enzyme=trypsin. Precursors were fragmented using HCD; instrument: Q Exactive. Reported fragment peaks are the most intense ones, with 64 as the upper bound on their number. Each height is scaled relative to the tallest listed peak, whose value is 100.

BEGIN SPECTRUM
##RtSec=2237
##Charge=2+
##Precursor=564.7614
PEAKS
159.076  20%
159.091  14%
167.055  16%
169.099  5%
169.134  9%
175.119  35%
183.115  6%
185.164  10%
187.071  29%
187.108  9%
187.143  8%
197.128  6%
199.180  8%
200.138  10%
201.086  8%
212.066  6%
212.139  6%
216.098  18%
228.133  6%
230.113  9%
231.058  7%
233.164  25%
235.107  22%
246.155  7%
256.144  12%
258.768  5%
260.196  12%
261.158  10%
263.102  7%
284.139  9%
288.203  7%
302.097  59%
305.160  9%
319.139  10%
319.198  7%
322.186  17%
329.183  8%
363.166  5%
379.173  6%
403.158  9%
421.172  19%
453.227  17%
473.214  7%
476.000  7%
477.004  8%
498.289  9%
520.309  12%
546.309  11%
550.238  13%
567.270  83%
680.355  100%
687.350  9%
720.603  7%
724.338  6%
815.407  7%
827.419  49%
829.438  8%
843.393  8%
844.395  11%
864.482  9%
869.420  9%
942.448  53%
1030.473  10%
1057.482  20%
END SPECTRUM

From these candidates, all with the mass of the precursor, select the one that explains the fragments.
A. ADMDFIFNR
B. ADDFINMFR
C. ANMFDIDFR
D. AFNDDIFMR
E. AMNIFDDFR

B, sequence ADDFINMFR. b and y ions matched in the spectrum: 4 for A, 11 for B, 3 for C, 3 for D and 3 for E.

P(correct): 99%
Fragment matches:
- 159.076: a2
- 175.119: y1
- 187.071: b2
- 200.138: internal IN-CO
- 228.133: internal IN
- 231.058: internal DD
- 233.164: internal FI-CO
- 235.107: internal DF-CO
- 261.158: internal FI
- 263.102: internal DF
- 284.139: y4++
- 302.097: b3
- 305.160: y2-NH3
- 322.186: y2
- 453.227: y3
- 550.238: y4-NH3
- 567.270: y4
- 680.355: y5
- 827.419: y6
- 942.448: y7
- 1057.482: y8